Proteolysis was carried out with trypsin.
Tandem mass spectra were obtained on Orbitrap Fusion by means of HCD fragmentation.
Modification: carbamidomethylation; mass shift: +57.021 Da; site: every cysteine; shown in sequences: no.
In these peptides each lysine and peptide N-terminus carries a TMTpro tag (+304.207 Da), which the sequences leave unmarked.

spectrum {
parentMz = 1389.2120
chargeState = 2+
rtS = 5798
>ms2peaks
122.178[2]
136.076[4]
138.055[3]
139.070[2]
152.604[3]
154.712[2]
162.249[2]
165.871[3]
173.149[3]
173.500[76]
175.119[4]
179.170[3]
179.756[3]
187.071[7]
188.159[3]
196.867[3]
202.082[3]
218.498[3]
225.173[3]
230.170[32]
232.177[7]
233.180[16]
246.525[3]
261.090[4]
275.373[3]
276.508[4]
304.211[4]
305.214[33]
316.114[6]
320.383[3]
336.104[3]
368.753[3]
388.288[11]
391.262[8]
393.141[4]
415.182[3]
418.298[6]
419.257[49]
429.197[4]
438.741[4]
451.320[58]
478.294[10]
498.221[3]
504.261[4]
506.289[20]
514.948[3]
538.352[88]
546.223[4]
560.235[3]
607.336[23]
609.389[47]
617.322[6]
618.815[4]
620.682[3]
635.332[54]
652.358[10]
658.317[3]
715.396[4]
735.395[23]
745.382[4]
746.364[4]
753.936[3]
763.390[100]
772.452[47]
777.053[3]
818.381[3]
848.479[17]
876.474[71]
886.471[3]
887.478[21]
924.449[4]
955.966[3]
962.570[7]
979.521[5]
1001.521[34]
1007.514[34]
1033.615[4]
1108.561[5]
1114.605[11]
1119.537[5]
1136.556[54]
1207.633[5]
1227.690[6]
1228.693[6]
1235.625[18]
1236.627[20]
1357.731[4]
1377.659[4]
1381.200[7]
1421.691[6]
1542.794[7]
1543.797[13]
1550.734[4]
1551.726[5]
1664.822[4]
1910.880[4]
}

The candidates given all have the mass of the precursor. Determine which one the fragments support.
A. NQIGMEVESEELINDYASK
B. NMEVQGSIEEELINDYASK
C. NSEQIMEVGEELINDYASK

The answer is C. Count of matched b and y ions: 12 for A, 11 for B and 19 for C.

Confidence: confident
Matched peaks:
- 763.390: b4
- 538.352: y2
- 876.474: b5
- 451.320: y1
- 635.332: b3
- 1136.556: b7
- 419.257: b1
- 772.452: y4
- 609.389: y3
- 1001.521: y6
- 1007.514: b6
- 305.214: whole tag
- 607.336: a3
- 735.395: a4
- 887.478: y5
- 506.289: b2
- 1236.627: b8 M+1
- 1235.625: b8
- 848.479: a5
- 1543.797: y11 M+1
- 1114.605: y7
- 478.294: a2
- 391.262: a1
- 1542.794: y11
- 187.071: GE internal
- 1228.693: y8 M+1
- 1227.690: y8
- 316.114: GEE internal
- 617.322: b3-H2O
- 1421.691: b10
- 1551.726: b11 M+1
- 1119.537: b7-NH3
- 979.521: a6
- 1108.561: a7
- 1207.633: a8
- 746.364: b4-NH3
- 1550.734: b11
- 745.382: b4-H2O
- 393.141: NDY internal
- 261.090: ME internal
- 429.197: GEEL internal
- 136.076: Imm-Y
- 415.182: EVGE internal